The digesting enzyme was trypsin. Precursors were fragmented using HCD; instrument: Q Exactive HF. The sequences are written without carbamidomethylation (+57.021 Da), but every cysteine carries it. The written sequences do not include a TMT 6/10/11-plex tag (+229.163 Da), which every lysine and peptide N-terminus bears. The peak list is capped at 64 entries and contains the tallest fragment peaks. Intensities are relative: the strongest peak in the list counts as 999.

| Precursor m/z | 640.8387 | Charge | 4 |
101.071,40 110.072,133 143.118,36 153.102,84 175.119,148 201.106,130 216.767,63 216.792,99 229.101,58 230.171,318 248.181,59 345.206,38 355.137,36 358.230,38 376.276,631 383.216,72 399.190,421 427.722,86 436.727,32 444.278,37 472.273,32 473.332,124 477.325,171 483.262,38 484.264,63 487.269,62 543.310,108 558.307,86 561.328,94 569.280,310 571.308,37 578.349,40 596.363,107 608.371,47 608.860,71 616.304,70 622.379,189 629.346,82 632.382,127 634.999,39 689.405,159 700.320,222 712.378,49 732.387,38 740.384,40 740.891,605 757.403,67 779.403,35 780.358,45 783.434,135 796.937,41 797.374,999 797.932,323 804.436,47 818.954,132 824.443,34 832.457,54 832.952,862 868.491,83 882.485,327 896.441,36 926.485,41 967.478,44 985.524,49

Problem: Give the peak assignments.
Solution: immonium Q = 101.071 | immonium H = 110.072 | y1 = 175.119 | int. PM-CO = 201.106 | int. PM = 229.101 | tag ion = 230.171 | b1 = 358.230 | y3 = 383.216 | y7++ = 399.190 | b2 = 487.269 | b3 = 558.307 | y5 = 569.280 | b8++ = 571.308 | b4 = 629.346 | y6 = 700.320 | b11++ = 712.378 | b5-NH3 = 740.384 | b12++ = 740.891 | b5 = 757.403 | y15-H2O++ = 779.403 | y7 = 797.374 | b14-NH3++ = 824.443 | b14++ = 832.952 | b15++ = 882.485 | y8 = 896.441 | y9 = 967.478 | b7 = 985.524

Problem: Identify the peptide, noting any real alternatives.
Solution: QEAAQLDRPGQGIAVPMGEAHR
Confidence: 0.99

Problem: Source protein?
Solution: Solute carrier family 38 member 10 (Slc38a10, E9PT23), residues 475 to 496.

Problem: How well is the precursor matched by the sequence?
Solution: From the calculated m/z, 640.8367, an error of +3.0 ppm follows.